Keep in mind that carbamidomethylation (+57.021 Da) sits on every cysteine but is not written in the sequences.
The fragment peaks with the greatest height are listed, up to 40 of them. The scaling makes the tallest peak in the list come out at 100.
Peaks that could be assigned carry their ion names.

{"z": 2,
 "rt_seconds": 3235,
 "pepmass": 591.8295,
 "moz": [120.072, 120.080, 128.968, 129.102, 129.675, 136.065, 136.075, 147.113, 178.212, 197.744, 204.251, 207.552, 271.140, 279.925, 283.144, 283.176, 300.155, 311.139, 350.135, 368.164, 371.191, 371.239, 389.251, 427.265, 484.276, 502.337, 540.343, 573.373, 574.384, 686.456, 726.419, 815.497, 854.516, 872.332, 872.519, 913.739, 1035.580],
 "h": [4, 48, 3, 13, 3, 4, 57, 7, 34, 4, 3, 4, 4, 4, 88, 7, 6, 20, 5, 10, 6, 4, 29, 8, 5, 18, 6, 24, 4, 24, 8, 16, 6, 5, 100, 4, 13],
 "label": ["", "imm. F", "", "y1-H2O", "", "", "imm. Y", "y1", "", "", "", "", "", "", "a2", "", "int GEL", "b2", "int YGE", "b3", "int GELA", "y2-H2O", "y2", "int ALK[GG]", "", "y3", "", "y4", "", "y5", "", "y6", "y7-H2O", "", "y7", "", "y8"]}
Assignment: FYGELALK[GG]K, 0.99
Mods: a diglycine remnant of ubiquitin on K8 | Formula: C56H87N13O15 | Precursor mass error: -0.0 ppm | Share of listed intensity explained: 83% | Protein's organism: Homo sapiens | Observed mass: 1181.644 Da

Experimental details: The sample material stems from Homo sapiens. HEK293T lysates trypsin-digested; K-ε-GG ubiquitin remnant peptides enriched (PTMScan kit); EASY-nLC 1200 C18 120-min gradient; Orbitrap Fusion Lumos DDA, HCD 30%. Experimental condition: strain: HEK293T; material: cells; genotype: mysterin RING finger and ATPase mutant (H4014N/K2426A/K2775A) overexpression; extract: K-ε-GG ubiquitin remnant peptide enrichment. Protease for the digest: trypsin. Instrument used: Orbitrap Fusion Lumos. Fragmentation used: HCD.